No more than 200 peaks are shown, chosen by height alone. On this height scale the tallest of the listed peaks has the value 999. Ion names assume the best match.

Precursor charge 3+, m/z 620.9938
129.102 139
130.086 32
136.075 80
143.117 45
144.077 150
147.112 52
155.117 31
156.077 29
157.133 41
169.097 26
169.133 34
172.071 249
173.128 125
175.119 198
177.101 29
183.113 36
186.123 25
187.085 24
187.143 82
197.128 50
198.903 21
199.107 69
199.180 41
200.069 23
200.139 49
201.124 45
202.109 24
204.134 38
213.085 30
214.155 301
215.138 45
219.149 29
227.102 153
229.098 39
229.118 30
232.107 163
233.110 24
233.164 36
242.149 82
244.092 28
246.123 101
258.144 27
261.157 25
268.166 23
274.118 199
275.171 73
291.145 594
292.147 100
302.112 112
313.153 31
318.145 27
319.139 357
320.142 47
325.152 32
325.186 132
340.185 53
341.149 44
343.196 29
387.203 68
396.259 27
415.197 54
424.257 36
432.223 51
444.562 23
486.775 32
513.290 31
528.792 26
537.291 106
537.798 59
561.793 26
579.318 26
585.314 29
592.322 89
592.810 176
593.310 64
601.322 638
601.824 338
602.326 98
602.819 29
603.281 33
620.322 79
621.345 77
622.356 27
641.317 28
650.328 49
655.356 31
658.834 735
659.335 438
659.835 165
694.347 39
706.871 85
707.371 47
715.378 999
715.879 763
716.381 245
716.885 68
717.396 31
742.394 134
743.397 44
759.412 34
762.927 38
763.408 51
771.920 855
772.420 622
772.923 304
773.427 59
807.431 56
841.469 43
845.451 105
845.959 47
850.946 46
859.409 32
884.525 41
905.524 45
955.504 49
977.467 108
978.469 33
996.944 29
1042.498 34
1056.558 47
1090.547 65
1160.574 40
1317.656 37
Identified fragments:
144.077 → a1+
172.071 → b1+
175.119 → y1+
201.124 → internal LD-CO
229.118 → internal LD
233.164 → internal FI-CO
244.092 → internal DQ
258.144 → internal VSA
261.157 → internal FI
291.145 → a2+
292.147 → a2+ isotope
302.112 → b2-NH3+
319.139 → b2+
320.142 → b2+ isotope
415.197 → b3-NH3+
432.223 → b3+
486.775 → y9++
513.290 → y4-NH3+
537.291 → y10++
537.798 → y10++ isotope
592.322 → y11-H2O++
592.810 → y11-NH3++
593.310 → y11-NH3++ isotope
601.322 → y11++
601.824 → y11++ isotope
602.326 → y11++ 2nd isotope
650.328 → y12-NH3++
655.356 → y6-NH3+
658.834 → y12++
659.335 → y12++ isotope
659.835 → y12++ 2nd isotope
706.871 → y13-NH3++
707.371 → y13-NH3++ isotope
715.378 → y13++
715.879 → y13++ isotope
716.381 → y13++ 2nd isotope
716.885 → y13++ 3rd isotope
742.394 → y7-NH3+
743.397 → y7-NH3+ isotope
763.408 → y14-NH3++
771.920 → y14++
772.420 → y14++ isotope
772.923 → y14++ 2nd isotope
773.427 → y14++ 3rd isotope
841.469 → y8-NH3+
845.451 → y15++
845.959 → y15++ isotope
955.504 → y9-NH3+
1056.558 → y10-NH3+
Best match: (+57.02)-NFILDQTNVSAAAQRR - 80%; alternatively another sequence or form - 20%
Observed mass: 1859.960 Da

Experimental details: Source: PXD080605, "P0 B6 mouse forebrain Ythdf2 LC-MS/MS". Organism of origin: Mus musculus. Experimental condition: strain: C57BL/6; material: forebrain; time: postnatal day 0; genotype: wild type; treatment: Ythdf2 antibody pull-down; extract: co-immunoprecipitation, in-gel digest. The protein sample was treated with trypsin for digestion. MS/MS on Q Exactive Plus, fragmentation by HCD.